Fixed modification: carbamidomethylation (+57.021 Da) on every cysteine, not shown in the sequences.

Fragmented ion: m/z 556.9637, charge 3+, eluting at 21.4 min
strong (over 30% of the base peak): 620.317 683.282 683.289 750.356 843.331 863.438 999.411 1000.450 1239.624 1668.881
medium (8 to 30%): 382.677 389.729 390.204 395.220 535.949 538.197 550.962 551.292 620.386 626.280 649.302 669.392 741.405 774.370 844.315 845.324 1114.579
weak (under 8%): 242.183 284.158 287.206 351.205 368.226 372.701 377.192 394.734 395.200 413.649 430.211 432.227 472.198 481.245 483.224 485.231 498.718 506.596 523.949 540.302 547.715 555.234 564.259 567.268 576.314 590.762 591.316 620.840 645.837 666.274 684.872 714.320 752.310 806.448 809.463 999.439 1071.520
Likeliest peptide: TSLKPAAHLTCVGASR, probability 90%
Monoisotopic mass: 1667.8777 Da; Cleavages seen: 7 of 15; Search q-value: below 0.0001; Protein match: Methylenetetrahydrofolate reductase (CCNA_02224, A0A0H3C9A8)
Ions assigned: 284.158 is b3-18, 368.226 is internal KPAA, 377.192 is internal PAAH, 390.204 is y4, 395.220 is b8-17(2+), 432.227 is y8(2+), 550.962 is p-18(3+), 551.292 is p-17(3+), 620.317 is y12(2+), 649.302 is y6, 669.392 is b7, 750.356 is y7, 806.448 is b8, 863.438 is y8, 1071.520 is y10, 1239.624 is y12, 1668.881 is p

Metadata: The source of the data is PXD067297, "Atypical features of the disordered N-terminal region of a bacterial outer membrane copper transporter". The material is from Caulobacter vibrioides NA1000. Protease for the digest: trypsin. The mass spectrometer used for acquisition was timsTOF Pro.